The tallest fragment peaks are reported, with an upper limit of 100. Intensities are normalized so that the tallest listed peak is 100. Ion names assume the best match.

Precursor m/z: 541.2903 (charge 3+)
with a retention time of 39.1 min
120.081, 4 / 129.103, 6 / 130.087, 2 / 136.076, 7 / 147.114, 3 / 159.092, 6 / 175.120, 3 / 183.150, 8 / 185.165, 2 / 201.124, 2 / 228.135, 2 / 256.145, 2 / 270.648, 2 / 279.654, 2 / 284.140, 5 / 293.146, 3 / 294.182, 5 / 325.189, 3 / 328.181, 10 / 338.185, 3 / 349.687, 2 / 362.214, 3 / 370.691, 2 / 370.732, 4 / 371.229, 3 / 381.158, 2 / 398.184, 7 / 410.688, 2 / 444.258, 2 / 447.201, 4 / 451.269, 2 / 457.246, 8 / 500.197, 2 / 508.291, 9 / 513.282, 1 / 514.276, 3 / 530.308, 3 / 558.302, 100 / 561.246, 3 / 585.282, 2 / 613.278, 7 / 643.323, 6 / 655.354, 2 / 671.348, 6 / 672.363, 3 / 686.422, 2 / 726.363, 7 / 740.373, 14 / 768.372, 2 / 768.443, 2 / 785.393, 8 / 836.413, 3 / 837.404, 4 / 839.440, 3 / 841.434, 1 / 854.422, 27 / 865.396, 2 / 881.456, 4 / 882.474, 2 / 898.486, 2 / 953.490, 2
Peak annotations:
mz,ion
147.114,y1
294.182,y2
457.246,y3
643.323,y4
740.373,y5
370.691,y5^2
854.422,y6
444.258,b4
558.302,b5
279.654,b5^2
655.354,b6
328.181,b6^2
768.443,b7
882.474,b8
129.103,y1-H2O
130.087,y1-NH3
270.648,b5-H2O^2
530.308,a5
201.124,internal VT
228.135,internal IN
256.145,internal PW-CO
284.140,internal PW
325.189,internal NPI
398.184,internal NPW
447.201,internal PWY
561.246,internal NPWY
120.081,immonium F
136.076,immonium Y
159.092,immonium W
Best hit: SRVTNPINPWYFK - 0.99
Modifications: none
Formula: C77H112N20O19
Calculated monoisotopic mass: 1620.8413 Da
Source protein: N-acetylglutamate synthase, mitochondrial (NAGS, Q8N159)
Neutral mass: 1620.849 Da
Order not fixed by the main ion series: S1-T4

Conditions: Species: Homo sapiens. Digestion of the proteins employed trypsin. Fragmentation = HCD.